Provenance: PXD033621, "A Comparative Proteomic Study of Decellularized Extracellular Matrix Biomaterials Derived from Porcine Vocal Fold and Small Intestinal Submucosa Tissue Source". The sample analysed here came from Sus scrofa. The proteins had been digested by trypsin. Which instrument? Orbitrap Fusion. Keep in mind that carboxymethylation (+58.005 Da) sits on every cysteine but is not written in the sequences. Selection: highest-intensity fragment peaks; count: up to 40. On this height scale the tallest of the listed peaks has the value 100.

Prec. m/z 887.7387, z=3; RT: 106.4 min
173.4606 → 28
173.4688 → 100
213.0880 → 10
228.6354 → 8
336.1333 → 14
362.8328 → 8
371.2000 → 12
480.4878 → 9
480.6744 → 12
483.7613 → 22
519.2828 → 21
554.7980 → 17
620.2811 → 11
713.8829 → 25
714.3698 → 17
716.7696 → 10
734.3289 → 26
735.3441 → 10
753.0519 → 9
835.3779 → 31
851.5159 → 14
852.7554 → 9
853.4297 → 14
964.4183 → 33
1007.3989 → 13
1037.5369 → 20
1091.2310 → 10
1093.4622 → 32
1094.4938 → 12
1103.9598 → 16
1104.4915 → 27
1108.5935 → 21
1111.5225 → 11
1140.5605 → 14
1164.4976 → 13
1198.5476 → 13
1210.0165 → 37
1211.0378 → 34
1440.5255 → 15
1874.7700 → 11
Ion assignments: y8 964.4183, y9 1093.4622, y7 835.3779, y6 734.3289, b8++ 483.7613, b9++ 519.2828, b10 1108.5935, b9 1037.5369, b10++ 554.7980, y12 1440.5255, y2 336.1333, b7 853.4297, y10 1164.4976, y5 620.2811
Interpretation: DWRPALNLAALDCAEETNNAVCR
Match probability: 99%
Modifications: only the fixed ones; Elemental formula: C110H173N33O40S2; Calculated mass: 2660.1959 Da; Mass error: -0.6 ppm; Intensity explained: 38%; Cleavages seen: 12 of 22; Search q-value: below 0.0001; Neutral mass: 2660.194 Da; Order not fixed by the main ion series: D1-N7, D12-C13, N19-V21, C22-R23